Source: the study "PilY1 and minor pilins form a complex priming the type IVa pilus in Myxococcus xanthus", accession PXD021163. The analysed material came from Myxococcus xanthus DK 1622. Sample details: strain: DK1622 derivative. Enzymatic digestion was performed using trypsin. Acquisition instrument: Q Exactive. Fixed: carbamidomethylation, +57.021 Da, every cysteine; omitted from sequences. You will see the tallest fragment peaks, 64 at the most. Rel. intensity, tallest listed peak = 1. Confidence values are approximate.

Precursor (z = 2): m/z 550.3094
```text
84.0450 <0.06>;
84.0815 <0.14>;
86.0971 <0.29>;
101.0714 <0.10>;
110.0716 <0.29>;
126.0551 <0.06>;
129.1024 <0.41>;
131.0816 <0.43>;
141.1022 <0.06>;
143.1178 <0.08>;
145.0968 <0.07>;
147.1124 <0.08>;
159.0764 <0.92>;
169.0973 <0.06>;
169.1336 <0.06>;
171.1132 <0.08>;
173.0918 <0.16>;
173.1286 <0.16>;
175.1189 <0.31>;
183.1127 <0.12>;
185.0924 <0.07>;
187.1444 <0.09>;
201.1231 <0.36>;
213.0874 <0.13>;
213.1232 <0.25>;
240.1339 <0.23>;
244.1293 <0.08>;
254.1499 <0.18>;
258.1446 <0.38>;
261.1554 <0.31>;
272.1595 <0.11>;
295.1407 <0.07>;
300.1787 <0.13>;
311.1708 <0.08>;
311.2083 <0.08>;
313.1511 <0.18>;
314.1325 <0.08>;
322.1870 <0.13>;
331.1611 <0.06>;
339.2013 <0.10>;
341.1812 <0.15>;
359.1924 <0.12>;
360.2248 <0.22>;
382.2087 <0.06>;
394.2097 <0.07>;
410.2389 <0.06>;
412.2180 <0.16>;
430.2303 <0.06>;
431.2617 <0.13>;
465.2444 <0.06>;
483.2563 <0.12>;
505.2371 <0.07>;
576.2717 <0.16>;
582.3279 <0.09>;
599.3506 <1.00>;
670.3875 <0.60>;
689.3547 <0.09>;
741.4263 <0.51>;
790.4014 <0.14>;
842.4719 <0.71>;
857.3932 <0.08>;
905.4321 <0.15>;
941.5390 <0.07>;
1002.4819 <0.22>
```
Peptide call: SAVTAAPAAVGGK, 0.99
PTMs: none | Elemental formula: C47H82N14O16 | Mass error: +0.8 ppm | Share of listed intensity explained: 71% | Cleavages seen: 9 of 12 | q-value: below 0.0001 | From protein: Vegetative protein (vegA, P07935) | Location: 80-92 | Protein's organism: Myxococcus xanthus | Measured neutral mass: 1098.604 Da | Order not shown by the fragments: S1-A2, P7-A8
Assignments: 147.1124 (y1), 261.1554 (y3), 360.2248 (y4), 431.2617 (y5), 599.3506 (y7), 300.1787 (y7(2+)), 670.3875 (y8), 741.4263 (y9), 842.4719 (y10), 941.5390 (y11), 159.0764 (b2), 258.1446 (b3), 359.1924 (b4), 430.2303 (b5), 129.1024 (y1-H2O), 244.1293 (y3-NH3), 582.3279 (y7-NH3), 240.1339 (b3-H2O), 341.1812 (b4-H2O), 412.2180 (b5-H2O), 483.2563 (b6-H2O), 131.0816 (a2), 141.1022 (internal AP-CO), 143.1178 (internal AV-CO), 145.0968 (internal TA-CO), 169.0973 (internal AP), 171.1132 (internal AV), 173.0918 (internal TA), 173.1286 (internal VT-CO), 183.1127 (internal VT-H2O), 201.1231 (internal VT), 254.1499 (internal AVT-H2O), 272.1595 (internal AVT), 311.1708 (internal AAPA), 339.2013 (internal PAAV), 84.0815 (K-NH3 immonium)